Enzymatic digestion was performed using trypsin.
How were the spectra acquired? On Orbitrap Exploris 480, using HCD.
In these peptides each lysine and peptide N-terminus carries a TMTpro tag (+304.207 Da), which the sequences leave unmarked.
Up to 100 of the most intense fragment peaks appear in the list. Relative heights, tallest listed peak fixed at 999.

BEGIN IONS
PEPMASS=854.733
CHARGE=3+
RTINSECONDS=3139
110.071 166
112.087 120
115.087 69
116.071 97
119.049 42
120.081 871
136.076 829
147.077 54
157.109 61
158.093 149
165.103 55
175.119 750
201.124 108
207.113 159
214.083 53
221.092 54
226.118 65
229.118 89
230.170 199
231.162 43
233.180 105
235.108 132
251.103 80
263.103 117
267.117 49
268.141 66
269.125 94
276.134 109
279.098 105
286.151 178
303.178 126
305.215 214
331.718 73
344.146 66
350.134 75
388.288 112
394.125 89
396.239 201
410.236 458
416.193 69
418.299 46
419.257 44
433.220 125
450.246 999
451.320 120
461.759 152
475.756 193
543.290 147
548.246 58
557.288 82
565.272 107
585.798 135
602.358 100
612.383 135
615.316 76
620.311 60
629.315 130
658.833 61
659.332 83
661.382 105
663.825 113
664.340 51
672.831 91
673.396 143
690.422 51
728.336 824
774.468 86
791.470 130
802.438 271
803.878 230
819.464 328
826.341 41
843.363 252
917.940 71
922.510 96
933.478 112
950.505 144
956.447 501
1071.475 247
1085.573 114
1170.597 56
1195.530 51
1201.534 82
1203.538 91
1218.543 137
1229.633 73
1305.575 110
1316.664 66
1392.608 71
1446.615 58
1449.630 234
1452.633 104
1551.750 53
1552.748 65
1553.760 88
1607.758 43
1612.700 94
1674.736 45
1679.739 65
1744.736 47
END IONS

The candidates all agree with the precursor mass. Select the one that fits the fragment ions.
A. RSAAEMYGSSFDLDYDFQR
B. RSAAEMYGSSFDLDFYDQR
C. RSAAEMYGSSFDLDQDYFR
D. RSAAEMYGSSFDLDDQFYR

Choice A (RSAAEMYGSSFDLDYDFQR).

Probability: 0.99
What each peak is: 450.246 = y3 | 120.081 = imm F | 136.076 = imm Y | 728.336 = y5 | 175.119 = y1 | 956.447 = y7 | 410.236 = b5++ | 819.464 = b5 | 802.438 = b5-NH3 | 843.363 = y6 | 1071.475 = y8 | 1449.630 = y12 | 803.878 = b12++ | 305.215 = whole tag | 475.756 = b6++ | 286.151 = y2-NH3 | 207.113 = internal-SF-CO | 158.093 = y1-NH3 | 950.505 = b6 | 673.396 = b4-NH3 | 1218.543 = y9 | 585.798 = b8++ | 235.108 = internal-SF | 791.470 = a5 | 629.315 = b9++ | 303.178 = y2 | 433.220 = y3-NH3 | 112.087 = imm R-NH3 | 263.103 = internal-FD | 663.825 = b10-H2O++ | 933.478 = b6-NH3 | 1305.575 = y10 | 276.134 = internal-FQ | 201.124 = internal-DL-CO | 565.272 = y4 | 279.098 = internal-DY | 602.358 = b3-NH3 | 922.510 = a6 | 1612.700 = y13 | 672.831 = b10++ | 394.125 = internal-DYD | 229.118 = internal-DL | 557.288 = b7++ | 251.103 = internal-DY-CO | 350.134 = internal-SFD | 1392.608 = y11 | 917.940 = b14++ | 344.146 = internal-DLD | 157.109 = y1-H2O | 620.311 = b9-H2O++ | 548.246 = y4-NH3 | 1170.597 = b8 | 221.092 = internal-YG | 690.422 = b4 | 231.162 = b1++ | 826.341 = y6-NH3